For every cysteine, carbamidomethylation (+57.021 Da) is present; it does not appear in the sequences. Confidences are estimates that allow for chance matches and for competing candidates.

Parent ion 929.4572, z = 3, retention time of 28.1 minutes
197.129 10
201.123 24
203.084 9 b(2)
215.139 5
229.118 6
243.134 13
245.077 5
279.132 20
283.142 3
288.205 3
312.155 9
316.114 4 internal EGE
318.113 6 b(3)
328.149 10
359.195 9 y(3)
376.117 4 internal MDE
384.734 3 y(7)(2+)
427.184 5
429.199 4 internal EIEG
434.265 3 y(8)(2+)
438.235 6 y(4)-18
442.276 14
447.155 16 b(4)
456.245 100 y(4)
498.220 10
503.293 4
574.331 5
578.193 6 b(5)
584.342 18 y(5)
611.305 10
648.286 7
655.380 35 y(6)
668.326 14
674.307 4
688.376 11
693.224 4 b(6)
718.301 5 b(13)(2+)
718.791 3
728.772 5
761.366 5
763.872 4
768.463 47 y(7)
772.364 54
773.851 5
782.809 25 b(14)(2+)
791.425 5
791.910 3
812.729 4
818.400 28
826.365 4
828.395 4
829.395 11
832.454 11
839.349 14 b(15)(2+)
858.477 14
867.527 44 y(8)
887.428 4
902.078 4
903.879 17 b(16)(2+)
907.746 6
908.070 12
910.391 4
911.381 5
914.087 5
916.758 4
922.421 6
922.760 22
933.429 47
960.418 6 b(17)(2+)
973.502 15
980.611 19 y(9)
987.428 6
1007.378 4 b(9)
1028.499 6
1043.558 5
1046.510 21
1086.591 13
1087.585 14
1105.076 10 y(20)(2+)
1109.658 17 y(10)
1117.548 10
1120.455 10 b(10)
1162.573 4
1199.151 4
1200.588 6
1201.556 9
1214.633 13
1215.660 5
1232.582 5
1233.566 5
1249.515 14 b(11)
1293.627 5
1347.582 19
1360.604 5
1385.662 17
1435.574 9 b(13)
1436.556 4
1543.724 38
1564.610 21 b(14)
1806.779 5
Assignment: AMDEMN(deam)GKEIEGEEIEIVLAKPPDK
Confidence: 99%
Calculated mass: 2785.3402 Da
Error: +3.4 ppm
Intensity explained: 41%
Bond coverage: 18 of 24
Protein: Heterogeneous nuclear ribonucleoprotein R (HNRNPR, O43390)
Precursor neutral mass: 2785.350 Da

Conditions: The analysed material came from Homo sapiens. Experimental condition: run type: fraction series; strain: Hep3B; material: cells; health: hepatocellular carcinoma; method: Q Exactive, data-dependent LC-MS/MS; fraction: fraction 21. Ion dissociation was performed by HCD.